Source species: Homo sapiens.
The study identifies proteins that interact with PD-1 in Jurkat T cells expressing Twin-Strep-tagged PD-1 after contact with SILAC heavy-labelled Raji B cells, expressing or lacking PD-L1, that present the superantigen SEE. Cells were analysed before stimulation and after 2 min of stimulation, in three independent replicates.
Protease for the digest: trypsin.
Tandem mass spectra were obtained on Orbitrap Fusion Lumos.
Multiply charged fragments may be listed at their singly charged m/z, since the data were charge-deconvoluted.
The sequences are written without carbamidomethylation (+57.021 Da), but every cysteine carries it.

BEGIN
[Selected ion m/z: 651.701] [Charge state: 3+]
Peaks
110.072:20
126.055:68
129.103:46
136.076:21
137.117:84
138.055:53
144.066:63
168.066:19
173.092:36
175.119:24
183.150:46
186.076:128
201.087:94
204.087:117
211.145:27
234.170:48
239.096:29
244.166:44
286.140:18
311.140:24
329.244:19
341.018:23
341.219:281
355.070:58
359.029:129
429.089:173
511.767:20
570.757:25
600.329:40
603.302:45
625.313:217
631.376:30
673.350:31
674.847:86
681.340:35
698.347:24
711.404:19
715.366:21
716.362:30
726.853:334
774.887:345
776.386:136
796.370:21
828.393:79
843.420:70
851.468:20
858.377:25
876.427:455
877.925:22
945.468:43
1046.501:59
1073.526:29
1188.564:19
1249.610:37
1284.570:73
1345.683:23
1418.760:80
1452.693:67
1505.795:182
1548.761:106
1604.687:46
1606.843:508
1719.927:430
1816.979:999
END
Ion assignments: 1816.979 y17+ | 1606.843 y15+ | 1719.927 y16+ | 1505.795 y14+ | 1418.760 y13+ | 234.170 b2+ | 851.468 b9+ | 329.244 b3-H2O+ | 711.404 y6+
Peptide candidates:
1. K(+8)PLTSSSAAPQR(+10)PISTQR(+10), probability 25%
2. none of these, probability 75%
Precursor neutral mass: 1952.081 Da